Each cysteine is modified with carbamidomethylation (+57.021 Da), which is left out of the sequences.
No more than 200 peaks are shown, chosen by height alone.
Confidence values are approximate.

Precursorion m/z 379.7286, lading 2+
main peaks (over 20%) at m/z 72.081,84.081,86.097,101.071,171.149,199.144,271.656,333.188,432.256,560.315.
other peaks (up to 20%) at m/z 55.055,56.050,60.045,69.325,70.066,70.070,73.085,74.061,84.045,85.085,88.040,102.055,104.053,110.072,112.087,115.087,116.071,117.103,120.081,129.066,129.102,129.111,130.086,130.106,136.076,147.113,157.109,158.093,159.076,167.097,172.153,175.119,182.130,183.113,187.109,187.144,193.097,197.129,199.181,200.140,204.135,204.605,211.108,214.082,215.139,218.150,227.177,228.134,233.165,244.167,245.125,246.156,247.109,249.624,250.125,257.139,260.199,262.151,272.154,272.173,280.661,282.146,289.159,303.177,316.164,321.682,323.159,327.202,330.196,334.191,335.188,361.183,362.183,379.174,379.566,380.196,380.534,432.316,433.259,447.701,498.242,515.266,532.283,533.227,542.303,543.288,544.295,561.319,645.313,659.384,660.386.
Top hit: VVQVASR
ID confidence: 99%
Alternative assignments: none
Mods: none
Chemical formula: C32H59N11O10
Calculated mass: 757.4446 Da
Precursor error: -2.6 ppm
Bonds covered: 6 of 6
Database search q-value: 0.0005
Neutral mass: 757.443 Da
Order not fixed by the main ion series: none
Fragment annotation: 175.119 y1 | 262.151 y2 | 333.188 y3 | 432.256 y4 | 560.315 y5 | 280.661 y5²⁺ | 659.384 y6 | 330.196 y6²⁺ | 199.144 b2 | 327.202 b3 | 157.109 y1-H2O | 158.093 y1-NH3 | 245.125 y2-NH3 | 316.164 y3-NH3 | 542.303 y5-H2O | 543.288 y5-NH3 | 271.656 y5-H2O²⁺ | 321.682 y6-NH3²⁺ | 171.149 a2 | 159.076 internal AS | 200.140 internal VQ-CO | 228.134 internal VQ | 60.045 imm. S | 72.081 imm. V | 84.045 imm. Q-NH3 | 101.071 imm. Q | 112.087 imm. R-NH3 | 73.085 imm. V+i | 172.153 a2+i | 334.191 y3+i | 433.259 y4+i | 544.295 y5-NH3+i | 561.319 y5+i | 660.386 y6+i

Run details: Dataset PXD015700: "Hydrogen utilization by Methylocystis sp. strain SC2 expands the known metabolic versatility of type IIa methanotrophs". Sample origin: Methylocystis hydrogenophila. Sample conditions: strain: SC2; material: cells. Digest: trypsin. Analysis was carried out on Q Exactive.